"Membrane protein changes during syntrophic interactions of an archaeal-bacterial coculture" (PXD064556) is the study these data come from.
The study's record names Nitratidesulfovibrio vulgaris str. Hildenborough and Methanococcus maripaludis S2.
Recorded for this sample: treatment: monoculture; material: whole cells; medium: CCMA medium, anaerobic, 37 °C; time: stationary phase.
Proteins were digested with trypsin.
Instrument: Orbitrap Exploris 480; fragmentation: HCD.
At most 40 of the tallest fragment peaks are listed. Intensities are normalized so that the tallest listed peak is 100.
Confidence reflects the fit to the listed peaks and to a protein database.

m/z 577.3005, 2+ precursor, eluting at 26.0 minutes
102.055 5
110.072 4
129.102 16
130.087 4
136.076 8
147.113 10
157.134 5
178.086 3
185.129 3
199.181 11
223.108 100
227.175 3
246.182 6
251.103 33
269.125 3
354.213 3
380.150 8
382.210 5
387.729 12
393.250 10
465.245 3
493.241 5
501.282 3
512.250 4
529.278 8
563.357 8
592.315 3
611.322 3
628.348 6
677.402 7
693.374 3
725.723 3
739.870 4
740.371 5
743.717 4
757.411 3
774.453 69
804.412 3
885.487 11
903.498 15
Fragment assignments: {"E immonium": 102.055, "y1-18": 129.102, "y1-17": 130.087, "Y immonium": 136.076, "y1": 147.113, "a2": 223.108, "y2": 246.182, "b2": 251.103, "int. PNG": 269.125, "b3": 380.150, "int. PNGL": 382.210, "y7^2": 387.729, "y3": 393.250, "int. PNGLF": 529.278, "y5": 563.357, "int. PNGLFV": 628.348, "y6": 677.402, "y7": 774.453, "y8-18": 885.487, "y8": 903.498}
Suggested sequence: SYEPNGLFVK, secure
Mass error: +4.3 ppm
Share of listed intensity explained: 82%
Protein match: Ornithine carbamoyltransferase (argF, Q6LZS1)
Protein positions: 179-188